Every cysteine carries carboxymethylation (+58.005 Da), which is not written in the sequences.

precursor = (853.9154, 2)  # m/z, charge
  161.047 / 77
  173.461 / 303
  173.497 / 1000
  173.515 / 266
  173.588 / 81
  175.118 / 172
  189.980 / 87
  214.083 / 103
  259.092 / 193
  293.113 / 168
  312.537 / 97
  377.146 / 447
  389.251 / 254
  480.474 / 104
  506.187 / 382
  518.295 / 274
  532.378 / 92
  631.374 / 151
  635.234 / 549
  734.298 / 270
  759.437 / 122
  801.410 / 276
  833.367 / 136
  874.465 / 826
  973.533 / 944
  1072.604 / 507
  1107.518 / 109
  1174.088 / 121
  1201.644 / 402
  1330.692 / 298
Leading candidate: [Formyl]-NAYEEVVDQLETLR
Reliability: good, 90%
Mods: formylation on the N-terminus
Explained intensity: 70%
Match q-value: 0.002
Measured neutral mass: 1705.816 Da
Stretches of unproven order: N1-A2, T12-L13
Assignments: 175.118 is y1, 214.083 is b2, 259.092 is EE internal, 293.113 is YE internal, 377.146 is b3, 389.251 is y3, 506.187 is b4, 518.295 is y4, 631.374 is y5, 635.234 is b5, 734.298 is b6, 759.437 is y6, 833.367 is b7, 874.465 is y7, 973.533 is y8, 1072.604 is y9, 1201.644 is y10, 1330.692 is y11

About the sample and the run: Organism(s): Sus scrofa. Vocal fold dECM made by NaCl lysis, nuclease and isopropanol washes, then cryomilling. Lysates run as a single stacking gel band, reduced with DTT, alkylated with iodoacetic acid, trypsin digested. Nano-LC C18 3 h gradient, Orbitrap Fusion, HCD top speed. Sample conditions: material: vocal fold; treatment: native (not decellularized). Digestion was done with trypsin. The mass spectrometer was Orbitrap Fusion.